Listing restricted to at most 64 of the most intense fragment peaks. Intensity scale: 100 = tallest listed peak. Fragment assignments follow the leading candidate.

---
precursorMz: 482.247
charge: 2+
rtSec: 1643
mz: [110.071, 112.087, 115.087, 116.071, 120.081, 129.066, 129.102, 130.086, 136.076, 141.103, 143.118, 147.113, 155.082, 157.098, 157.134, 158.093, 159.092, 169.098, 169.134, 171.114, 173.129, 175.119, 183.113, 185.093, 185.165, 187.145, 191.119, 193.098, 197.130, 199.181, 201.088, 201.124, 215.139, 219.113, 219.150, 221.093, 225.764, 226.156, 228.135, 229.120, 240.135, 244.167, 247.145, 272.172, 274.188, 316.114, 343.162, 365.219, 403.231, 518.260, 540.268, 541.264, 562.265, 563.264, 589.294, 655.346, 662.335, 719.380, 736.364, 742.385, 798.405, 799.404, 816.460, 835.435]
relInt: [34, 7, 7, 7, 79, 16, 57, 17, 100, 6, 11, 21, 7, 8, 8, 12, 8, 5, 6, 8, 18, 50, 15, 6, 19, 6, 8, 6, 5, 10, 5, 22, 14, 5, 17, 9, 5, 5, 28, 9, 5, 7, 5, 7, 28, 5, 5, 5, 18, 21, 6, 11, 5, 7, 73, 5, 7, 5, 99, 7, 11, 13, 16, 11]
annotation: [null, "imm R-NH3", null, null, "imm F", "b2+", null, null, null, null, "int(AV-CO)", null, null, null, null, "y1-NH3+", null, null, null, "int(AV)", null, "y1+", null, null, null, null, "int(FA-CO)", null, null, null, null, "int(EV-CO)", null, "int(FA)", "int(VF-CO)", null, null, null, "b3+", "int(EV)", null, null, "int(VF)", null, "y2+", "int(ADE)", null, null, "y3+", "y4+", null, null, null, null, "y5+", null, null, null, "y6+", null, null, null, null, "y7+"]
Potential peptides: {"GAVFADEVR": "99%"}
Modifications: none
Monoisotopic mass: 962.4821 Da
Intensity explained: 50%
Neutral mass: 962.479 Da

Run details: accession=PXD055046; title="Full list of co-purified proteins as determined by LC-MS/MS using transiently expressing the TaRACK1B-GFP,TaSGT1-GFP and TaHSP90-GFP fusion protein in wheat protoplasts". The sample analysed here came from Triticum aestivum. Sample conditions: material: protoplasts; genotype: transient expression of TaSGT1-GFP; treatment: bait TaSGT1-GFP; time: 16 h after transfection; extract: immunoprecipitation eluate. Protease used: trypsin. Method used for fragmentation: HCD.